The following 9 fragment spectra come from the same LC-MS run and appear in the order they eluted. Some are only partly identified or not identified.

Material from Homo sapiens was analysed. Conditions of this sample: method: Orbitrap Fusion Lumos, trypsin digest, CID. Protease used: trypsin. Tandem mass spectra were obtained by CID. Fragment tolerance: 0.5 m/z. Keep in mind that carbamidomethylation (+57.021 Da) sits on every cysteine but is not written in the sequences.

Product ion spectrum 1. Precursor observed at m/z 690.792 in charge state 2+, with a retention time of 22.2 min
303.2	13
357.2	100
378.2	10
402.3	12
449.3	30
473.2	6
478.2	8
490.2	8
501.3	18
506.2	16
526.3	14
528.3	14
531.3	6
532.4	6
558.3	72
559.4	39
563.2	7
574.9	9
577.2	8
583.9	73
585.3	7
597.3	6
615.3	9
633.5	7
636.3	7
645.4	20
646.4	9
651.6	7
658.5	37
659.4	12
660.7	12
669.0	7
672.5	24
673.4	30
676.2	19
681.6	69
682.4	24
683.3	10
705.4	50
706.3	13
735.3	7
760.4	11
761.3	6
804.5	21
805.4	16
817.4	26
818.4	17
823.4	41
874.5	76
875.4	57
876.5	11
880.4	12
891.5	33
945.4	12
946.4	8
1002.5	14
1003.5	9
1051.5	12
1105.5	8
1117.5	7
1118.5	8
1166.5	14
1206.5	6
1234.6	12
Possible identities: {"DVN(+0.98)CSVM(+15.99)GPQEK": 0.99}
Theoretical neutral mass: 1379.5697 Da
Precursor neutral mass: 1379.569 Da
Assignments: 501.3: y4, 558.3: y5, 705.4: y6, 804.5: y7, 891.5: y8, 1051.5: y9, 526.3: y9 2+, 1166.5: y10, 583.9: y10 2+, 633.5: y11 2+, 490.2: b4, 577.2: b5, 676.2: b6, 823.4: b7, 880.4: b8, 1105.5: b10, 1234.6: b11, 874.5: y8-NH3, 574.9: y10-H2O 2+, 473.2: b4-NH3, 1206.5: a11, 681.6: precursor-H2O 2+, 706.3: y6 isotope

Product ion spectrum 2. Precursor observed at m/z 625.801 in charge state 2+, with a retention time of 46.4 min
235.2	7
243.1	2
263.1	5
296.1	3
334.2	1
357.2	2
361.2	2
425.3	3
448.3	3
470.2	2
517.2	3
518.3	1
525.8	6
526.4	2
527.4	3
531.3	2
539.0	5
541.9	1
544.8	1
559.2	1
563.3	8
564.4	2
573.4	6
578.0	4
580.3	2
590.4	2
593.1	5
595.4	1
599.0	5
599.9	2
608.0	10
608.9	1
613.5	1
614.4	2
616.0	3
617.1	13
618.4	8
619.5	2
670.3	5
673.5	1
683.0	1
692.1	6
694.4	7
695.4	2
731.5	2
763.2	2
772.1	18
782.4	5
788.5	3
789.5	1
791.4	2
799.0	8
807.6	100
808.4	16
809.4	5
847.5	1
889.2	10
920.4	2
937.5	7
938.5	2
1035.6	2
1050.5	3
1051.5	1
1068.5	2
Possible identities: {"EALENMN(+0.98)STLK": 0.99}
Theoretical neutral mass: 1249.5860 Da
Precursor neutral mass: 1249.587 Da
Assignments: 448.3: y4, 563.3: y5, 694.4: y6, 808.4: y7, 937.5: y8, 1050.5: y9, 525.8: y9 2+, 243.1: y2-NH3, 920.4: y8-NH3, 296.1: b3-H2O, 425.3: b4-H2O, 670.3: b6-H2O, 617.1: precursor-H2O 2+, 564.4: y5 isotope, 695.4: y6 isotope, 809.4: y7 isotope, 938.5: y8 isotope, 1051.5: y9 isotope

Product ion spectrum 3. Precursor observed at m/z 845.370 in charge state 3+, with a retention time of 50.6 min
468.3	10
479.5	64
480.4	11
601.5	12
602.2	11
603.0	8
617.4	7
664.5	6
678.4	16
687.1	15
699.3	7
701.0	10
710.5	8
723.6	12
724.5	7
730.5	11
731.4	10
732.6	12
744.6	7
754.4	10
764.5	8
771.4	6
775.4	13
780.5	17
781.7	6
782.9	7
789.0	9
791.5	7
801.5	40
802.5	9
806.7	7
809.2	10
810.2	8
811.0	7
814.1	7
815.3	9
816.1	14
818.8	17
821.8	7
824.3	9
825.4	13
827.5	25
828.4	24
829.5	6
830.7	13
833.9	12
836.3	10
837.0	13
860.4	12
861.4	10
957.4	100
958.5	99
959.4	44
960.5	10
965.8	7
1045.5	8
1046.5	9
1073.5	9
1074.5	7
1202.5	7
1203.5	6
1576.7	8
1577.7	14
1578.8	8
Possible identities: {"RGEQ(+0.98)CVDIDECTIPPYCHQR": 0.40, "RGEQCVDIDECTIPPYCHQR isolated at M+1": 0.20, "RGEQCVDIDECTIPPYCHQ(+0.98)R": 0.05}
Precursor neutral mass: 2533.088 Da
Assignments for the first candidate: 860.4: y6, 957.4: y7, 479.5: y7 2+, 1577.7: b13, 780.5: b13-H2O 2+, 1046.5: a9, 602.2: b10 2+ or y14 3+, 1578.8: b13 isotope

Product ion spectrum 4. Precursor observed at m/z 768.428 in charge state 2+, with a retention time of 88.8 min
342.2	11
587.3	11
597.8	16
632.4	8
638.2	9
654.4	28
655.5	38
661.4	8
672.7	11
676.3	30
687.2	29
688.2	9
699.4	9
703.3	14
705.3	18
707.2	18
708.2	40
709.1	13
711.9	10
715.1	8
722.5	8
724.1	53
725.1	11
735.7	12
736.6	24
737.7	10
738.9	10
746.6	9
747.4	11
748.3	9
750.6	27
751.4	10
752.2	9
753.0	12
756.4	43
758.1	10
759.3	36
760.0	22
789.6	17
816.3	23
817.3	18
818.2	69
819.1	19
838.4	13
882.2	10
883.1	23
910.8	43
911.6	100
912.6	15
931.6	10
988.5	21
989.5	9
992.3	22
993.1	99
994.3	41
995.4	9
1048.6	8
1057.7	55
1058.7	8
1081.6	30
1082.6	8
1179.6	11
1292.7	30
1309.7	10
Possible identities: {"LLDLSGNN(+0.98)LTHLPK": 0.85, "LLDLSGN(+0.98)NLTHLPK": 0.10}
Theoretical neutral mass: 1534.8355 Da
Precursor neutral mass: 1534.841 Da
Assignments for the first candidate: 708.2: y6, 1081.6: y10, 597.8: y11 2+, 1309.7: y12, 655.5: y12 2+, 711.9: y13 2+, 342.2: b3, 1179.6: b11, 1292.7: b12, 759.3: precursor-H2O 2+, 709.1: y6 isotope, 1082.6: y10 isotope

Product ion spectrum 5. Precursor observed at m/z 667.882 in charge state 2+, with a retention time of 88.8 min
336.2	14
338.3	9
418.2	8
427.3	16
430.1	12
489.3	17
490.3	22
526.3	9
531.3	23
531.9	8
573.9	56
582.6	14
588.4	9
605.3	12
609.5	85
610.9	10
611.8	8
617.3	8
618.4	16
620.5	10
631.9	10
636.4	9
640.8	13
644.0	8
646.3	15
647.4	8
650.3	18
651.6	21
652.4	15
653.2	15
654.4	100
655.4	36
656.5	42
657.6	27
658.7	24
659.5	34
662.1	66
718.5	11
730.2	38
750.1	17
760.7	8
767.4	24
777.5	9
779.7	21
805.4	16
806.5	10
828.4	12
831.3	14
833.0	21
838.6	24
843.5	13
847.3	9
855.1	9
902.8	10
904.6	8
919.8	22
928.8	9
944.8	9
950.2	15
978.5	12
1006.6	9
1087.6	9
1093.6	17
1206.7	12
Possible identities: {"KLDFIILN(+0.98)ETK": 0.80}
Precursor neutral mass: 1333.749 Da
Assignments: 605.3: y5, 718.5: y6, 831.3: y7, 978.5: y8, 1093.6: y9, 1206.7: y10, 617.3: b5, 730.2: b6, 843.5: b7, 1087.6: b9

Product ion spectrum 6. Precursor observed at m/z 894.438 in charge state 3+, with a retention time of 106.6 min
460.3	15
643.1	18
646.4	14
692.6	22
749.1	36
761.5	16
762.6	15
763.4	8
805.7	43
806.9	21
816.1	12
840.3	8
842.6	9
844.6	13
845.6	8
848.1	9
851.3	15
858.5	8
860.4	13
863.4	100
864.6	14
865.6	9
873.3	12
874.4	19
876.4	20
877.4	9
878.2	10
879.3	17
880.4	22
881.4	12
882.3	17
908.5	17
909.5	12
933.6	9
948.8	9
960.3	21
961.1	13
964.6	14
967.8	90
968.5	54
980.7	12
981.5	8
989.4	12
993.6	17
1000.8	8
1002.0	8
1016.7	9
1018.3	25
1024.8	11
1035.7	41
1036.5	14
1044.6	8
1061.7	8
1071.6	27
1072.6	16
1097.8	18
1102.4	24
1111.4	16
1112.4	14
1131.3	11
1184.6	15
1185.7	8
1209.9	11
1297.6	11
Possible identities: {"YVSHFETEGPHVLLYFDSVPTSR isolated at M+1": 0.30}
Precursor neutral mass: 2680.292 Da (M+1 peak)
Assignments: 460.3: y4, 646.4: y6, 761.5: y7, 908.5: y8, 1071.6: y9, 1184.6: y10, 1297.6: y11, 816.1: y14 2+, 844.6: y15 2+, 1097.8: y19 2+, 1209.9: y21 2+, 993.6: b8, 643.1: b11 2+, 692.6: b12 2+, 749.1: b13 2+, 805.7: b14 2+, 1018.3: b17 2+, 1061.7: b18 2+, 1111.4: b19 2+, 909.5: y8 isotope, 1072.6: y9 isotope, 1185.7: y10 isotope

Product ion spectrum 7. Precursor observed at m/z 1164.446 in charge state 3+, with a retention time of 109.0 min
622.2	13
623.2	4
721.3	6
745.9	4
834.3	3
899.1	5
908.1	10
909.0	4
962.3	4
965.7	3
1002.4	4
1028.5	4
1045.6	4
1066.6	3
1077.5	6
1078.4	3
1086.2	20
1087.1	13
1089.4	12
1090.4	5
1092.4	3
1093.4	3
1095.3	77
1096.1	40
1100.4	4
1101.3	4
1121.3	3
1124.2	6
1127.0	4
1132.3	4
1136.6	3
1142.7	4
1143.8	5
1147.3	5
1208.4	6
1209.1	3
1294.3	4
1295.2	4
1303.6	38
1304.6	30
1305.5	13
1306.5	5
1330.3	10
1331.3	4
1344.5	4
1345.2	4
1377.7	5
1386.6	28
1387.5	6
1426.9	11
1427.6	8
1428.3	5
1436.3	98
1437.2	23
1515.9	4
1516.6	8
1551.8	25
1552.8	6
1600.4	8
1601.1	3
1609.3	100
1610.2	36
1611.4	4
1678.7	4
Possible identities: {"GDGWHCECSPGSCGPGLDCVPEGDALVCADPC": 0.90}
Theoretical neutral mass: 3490.3087 Da
Precursor neutral mass: 3490.316 Da
Assignments: 622.2: y5, 721.3: y6, 834.3: y7, 1077.5: y10, 1303.6: y12, 1002.4: b8, 1089.4: b9, 745.9: b13 2+, 908.1: b17 2+, 1045.6: b19 2+, 1095.3: b20 2+, 623.2: y5 isotope, 1078.4: y10 isotope, 1090.4: b9 isotope, 1304.6: y12 isotope

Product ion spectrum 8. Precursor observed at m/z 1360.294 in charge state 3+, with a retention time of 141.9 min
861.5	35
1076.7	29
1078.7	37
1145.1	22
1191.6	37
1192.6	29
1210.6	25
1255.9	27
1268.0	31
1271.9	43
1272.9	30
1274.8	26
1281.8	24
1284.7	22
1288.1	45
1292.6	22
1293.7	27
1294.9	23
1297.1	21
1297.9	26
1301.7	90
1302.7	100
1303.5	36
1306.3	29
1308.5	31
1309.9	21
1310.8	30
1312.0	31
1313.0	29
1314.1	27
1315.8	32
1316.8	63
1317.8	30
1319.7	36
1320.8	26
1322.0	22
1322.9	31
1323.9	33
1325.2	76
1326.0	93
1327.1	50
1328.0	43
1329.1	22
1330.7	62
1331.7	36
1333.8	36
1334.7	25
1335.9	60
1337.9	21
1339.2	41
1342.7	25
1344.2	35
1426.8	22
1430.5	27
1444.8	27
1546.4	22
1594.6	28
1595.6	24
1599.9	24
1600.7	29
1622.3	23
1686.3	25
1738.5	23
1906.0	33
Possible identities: {"YLTLTHSCNTPWADNWLVDTGDSEPQSQGLSPFGQR isolated at M+1": 0.25, "YLTLTHSCNTPWADN(+0.98)WLVDTGDSEPQSQGLSPFGQR": 0.20, "YLTLTHSCN(+0.98)TPWADNWLVDTGDSEPQSQGLSPFGQR": 0.10}
Precursor neutral mass: 4077.860 Da (M+1 peak)
Assignments for the first candidate: 861.5: y8, 1301.7: y12, 1302.7: y24 2+, 1268.0: y34 3+, 1191.6: b10, 1284.7: y12-NH3, 1293.7: y24-H2O 2+, 1315.8: b23-H2O 2+, 1600.7: b28-NH3 2+ or b28-H2O 2+, 1192.6: b10 isotope

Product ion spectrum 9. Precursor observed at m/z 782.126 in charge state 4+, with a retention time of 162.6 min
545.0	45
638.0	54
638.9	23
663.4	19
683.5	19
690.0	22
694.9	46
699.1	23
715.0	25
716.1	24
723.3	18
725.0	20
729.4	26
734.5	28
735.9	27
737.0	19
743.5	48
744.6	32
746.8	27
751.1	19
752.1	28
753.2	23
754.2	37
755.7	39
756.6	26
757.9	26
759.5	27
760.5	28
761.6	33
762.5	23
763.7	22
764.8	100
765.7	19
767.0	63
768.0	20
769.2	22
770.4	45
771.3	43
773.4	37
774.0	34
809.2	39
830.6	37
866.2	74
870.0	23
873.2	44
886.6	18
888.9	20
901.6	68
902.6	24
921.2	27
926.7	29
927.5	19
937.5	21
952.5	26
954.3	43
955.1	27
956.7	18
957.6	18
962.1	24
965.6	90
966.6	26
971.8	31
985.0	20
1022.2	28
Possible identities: unassigned
Precursor neutral mass: 3124.475 Da